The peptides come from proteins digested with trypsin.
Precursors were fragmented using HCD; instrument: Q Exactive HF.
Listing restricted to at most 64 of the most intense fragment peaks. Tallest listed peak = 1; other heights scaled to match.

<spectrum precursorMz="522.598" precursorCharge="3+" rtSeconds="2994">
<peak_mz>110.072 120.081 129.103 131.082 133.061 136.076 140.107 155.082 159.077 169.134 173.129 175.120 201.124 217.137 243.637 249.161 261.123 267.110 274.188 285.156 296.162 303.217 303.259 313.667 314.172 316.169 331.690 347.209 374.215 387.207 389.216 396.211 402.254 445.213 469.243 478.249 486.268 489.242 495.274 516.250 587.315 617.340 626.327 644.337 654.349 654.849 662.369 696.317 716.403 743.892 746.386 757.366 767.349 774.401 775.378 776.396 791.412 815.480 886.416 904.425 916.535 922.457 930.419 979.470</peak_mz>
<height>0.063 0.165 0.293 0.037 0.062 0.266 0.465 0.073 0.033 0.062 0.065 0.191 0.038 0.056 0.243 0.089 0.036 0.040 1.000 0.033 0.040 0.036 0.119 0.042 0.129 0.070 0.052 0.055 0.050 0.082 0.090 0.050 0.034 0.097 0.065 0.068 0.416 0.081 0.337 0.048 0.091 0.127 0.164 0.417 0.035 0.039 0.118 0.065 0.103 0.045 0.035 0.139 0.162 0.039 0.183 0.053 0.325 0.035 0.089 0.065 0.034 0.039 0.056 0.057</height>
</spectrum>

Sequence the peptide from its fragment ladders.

The neutral mass is 1564.772 Da for the 3+ precursor at m/z 522.598.

y ions read from the C-terminal end; the starting point is water plus a proton (19.018):
y1 175.120: +156.102 = R
y2 274.188: +99.068 = V
y3 389.216: +115.028 = D
y4 486.268: +97.052 = P
y5 587.315: +101.047 = T
y6 644.337: +57.022 = G
y7 775.378: +131.041 = M
y8 904.425: +129.047 = E
Whole peptide (MH+) minus the last y ion: 661.35 = residues left unassigned

For the b series, read from the N-terminus and start from a proton (1.007):
b? 347.209: +346.202 = residues left unassigned
b? 478.249: +131.040 = M
b? 662.369: +184.120 = a gap that fits A + L/I (order open)
b? 791.412: +129.043 = E
b? 922.457: +131.045 = M
b? 979.470: +57.013 = G

These steps get as far as <346.202>M<184.120>EMGTPDVR, leaving the gaps open.

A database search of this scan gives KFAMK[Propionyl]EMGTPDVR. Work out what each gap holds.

KFA weighs 346.200, for the gap of 346.202.
K[Propionyl] weighs 184.121, for the gap of 184.120.
Total: 1564.774 Da calculated, 1564.772 Da from the precursor.

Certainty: probable, 90%
Peak labels:
274.188	y2
644.337	y6
486.268	y4
791.412	b6
243.637	y4²⁺
175.120	y1
775.378	y7
120.081	F immonium
626.327	y6-H2O
757.366	y7-H2O
314.172	internal K[Propionyl]E
662.369	b5
445.213	internal MK[Propionyl]E
587.315	y5
389.216	y3
886.416	y8-H2O
387.207	b6-H2O²⁺
316.169	internal MK[Propionyl]
478.249	b4
469.243	y4-NH3
904.425	y8
979.470	b8
347.209	b3
331.690	b5²⁺
396.211	b6²⁺
516.250	internal AMK[Propionyl]E
313.667	y6-H2O²⁺
296.162	internal K[Propionyl]E-H2O
922.457	b7
131.082	internal GT-CO
285.156	y5-H2O²⁺
159.077	internal GT